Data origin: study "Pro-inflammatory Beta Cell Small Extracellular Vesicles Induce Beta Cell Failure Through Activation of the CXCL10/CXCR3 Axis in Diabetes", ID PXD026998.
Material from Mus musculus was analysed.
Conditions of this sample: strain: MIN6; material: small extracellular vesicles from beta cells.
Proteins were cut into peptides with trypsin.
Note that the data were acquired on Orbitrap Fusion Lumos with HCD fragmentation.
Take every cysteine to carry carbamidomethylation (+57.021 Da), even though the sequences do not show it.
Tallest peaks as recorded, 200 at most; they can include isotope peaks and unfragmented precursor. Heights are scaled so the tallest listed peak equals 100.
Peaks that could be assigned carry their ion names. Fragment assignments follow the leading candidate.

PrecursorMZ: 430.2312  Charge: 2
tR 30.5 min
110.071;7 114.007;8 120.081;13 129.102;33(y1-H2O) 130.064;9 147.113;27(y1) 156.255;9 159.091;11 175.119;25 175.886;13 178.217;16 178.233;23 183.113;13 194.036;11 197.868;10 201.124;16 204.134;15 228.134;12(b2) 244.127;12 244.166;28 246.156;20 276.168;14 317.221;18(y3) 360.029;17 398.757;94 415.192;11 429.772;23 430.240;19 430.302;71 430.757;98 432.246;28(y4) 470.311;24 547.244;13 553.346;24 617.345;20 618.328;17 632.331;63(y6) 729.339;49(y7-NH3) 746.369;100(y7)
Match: INAEDGLK
Assignment confidence: fairly high
Other contenders: none close
Mods: none | Formula: C36H62N10O14 | Monoisotopic mass: 858.4447 Da | Share of listed intensity explained: 32% | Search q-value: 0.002 | Protein match: Cyclin-dependent kinase 11B (Cdk11b, P24788) | Residues: 701-708 | Organism: Mus musculus | Precursor neutral mass: 858.448 Da | Stretches of unproven order: A3-E4, G6-L7